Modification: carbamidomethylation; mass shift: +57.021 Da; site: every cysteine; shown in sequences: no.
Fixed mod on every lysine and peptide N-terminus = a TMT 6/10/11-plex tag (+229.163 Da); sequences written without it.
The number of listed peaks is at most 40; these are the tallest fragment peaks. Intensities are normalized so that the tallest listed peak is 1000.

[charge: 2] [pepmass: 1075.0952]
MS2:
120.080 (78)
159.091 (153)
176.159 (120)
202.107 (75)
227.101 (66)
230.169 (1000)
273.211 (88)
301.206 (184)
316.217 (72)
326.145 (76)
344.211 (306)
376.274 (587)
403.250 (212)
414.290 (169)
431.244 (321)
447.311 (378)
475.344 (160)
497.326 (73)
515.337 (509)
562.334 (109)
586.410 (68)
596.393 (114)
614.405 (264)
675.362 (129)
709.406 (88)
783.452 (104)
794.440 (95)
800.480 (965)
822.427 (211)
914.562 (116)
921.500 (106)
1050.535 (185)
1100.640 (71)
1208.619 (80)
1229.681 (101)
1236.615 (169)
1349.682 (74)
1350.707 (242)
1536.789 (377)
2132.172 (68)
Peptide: NSPFFVEWIPNNVK
Assignment confidence: 99%
PTMs: only the fixed ones | Chemical formula: C97[13C]8H155N21[15N]2O25 | Mass error: -0.7 ppm | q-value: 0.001 | Precursor neutral mass: 2148.176 Da | Order taken from the database: P3-F4, P10-N12
Ion assignments:
| m/z | ion |
|---|---|
| 230.169 | tag ion |
| 800.480 | y5+ |
| 376.274 | y1+ |
| 431.244 | b2+ |
| 344.211 | b1+ |
| 403.250 | a2+ |
| 822.427 | b5+ |
| 1050.535 | b7+ |
| 1236.615 | b8+ |
| 475.344 | y2+ |
| 159.091 | imm W |
| 675.362 | b4+ |
| 921.500 | b6+ |
| 783.452 | y5-NH3+ |
| 794.440 | a5+ |
| 1208.619 | a8+ |
| 120.080 | imm F |
| 326.145 | internal-PNN |
| 316.217 | a1+ |

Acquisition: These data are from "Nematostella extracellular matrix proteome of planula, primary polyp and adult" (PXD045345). Biological source: Nematostella vectensis. Proteins were proteolysed with trypsin. The mass spectrometer used for acquisition was Q Exactive.